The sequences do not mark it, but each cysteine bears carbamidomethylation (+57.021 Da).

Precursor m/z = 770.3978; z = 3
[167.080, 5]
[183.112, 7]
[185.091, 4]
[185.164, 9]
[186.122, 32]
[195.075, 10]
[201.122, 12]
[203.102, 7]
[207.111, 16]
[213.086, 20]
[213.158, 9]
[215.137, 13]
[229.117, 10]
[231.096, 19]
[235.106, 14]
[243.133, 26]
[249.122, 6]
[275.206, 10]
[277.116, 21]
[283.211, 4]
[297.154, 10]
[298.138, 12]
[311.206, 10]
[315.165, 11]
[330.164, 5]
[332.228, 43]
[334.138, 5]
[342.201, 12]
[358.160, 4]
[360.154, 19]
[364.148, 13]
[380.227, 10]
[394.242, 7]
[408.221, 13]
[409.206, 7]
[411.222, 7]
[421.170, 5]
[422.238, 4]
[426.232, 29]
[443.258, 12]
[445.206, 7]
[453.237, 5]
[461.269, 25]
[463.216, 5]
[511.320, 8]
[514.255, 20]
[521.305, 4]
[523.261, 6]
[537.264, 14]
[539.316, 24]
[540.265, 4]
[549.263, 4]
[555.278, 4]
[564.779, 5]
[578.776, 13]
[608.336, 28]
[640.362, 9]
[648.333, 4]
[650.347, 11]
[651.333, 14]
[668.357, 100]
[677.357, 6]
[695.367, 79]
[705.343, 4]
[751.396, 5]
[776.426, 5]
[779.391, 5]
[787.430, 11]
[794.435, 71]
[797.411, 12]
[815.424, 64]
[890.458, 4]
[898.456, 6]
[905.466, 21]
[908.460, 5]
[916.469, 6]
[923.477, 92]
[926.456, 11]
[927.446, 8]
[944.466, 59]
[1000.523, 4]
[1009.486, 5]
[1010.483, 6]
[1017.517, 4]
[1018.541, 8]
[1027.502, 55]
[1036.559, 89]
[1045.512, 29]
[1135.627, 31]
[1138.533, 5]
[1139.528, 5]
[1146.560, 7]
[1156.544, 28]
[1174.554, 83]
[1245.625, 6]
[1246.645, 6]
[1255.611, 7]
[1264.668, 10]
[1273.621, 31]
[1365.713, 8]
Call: [Delta:H(2)C(2)]-KGVDLEFETEVLEVSFEGKK
Est. probability: 85%
Alternative assignments: none in contention
Monoisotopic mass: 2308.1838 Da; Share of listed intensity explained: 89%; Backbone bonds with an ion: 16 of 19; Protein: Tryptophan halogenase (Fjoh_1110, A5FKY4); Location: 119-138; Neutral mass: 2308.172 Da; Order not fixed by the main ion series: K1-V3
Fragment ions:
185.164	int VL-CO
186.122	int GK
201.122	int DL-CO
203.102	int ET-CO
207.111	int SF-CO
213.086	int ET-H2O
213.158	int VL
215.137	int LE-CO
229.117	int DL
231.096	int ET
235.106	int SF
243.133	int LE
249.122	int EF-CO
275.206	y2
277.116	int EF
283.211	a3
297.154	int EGK-H2O
311.206	b3
315.165	int EGK
330.164	int TEV
332.228	y3
334.138	int FEG
342.201	int EVL
358.160	int DLE
364.148	int SFE
409.206	b4-NH3
421.170	int SFEG
426.232	b4
443.258	y4-H2O
453.237	y8-H2O^2+
461.269	y4
463.216	int EVSF
511.320	a5
514.255	b9-H2O^2+
521.305	b5-H2O
523.261	b9^2+
539.316	b5
578.776	b10-H2O^2+
608.336	y5
640.362	a6
650.347	b6-H2O
651.333	b6-NH3
668.357	b6
677.357	y6-H2O
695.367	y6
776.426	y7-H2O
787.430	a7
794.435	y7
797.411	b7-H2O
815.424	b7
905.466	y8-H2O
916.469	a8
923.477	y8
926.456	b8-H2O
927.446	b8-NH3
944.466	b8
1009.486	b18-NH3^2+
1017.517	a9
1018.541	y9-H2O
1027.502	b9-H2O
1036.559	y9
1045.512	b9
1135.627	y10
1146.560	a10
1156.544	b10-H2O
1174.554	b10
1245.625	a11
1255.611	b11-H2O
1264.668	y11
1273.621	b11
1365.713	y12

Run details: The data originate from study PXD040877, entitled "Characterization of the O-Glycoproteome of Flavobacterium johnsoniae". The origin of the sample is Flavobacterium johnsoniae UW101. Sample details: strain: UW101; material: soluble fraction; extract: SDS-PAGE gel bands, trypsin digest. Proteins were subjected to digestion with trypsin. The mass spectrometer was Orbitrap Fusion Lumos.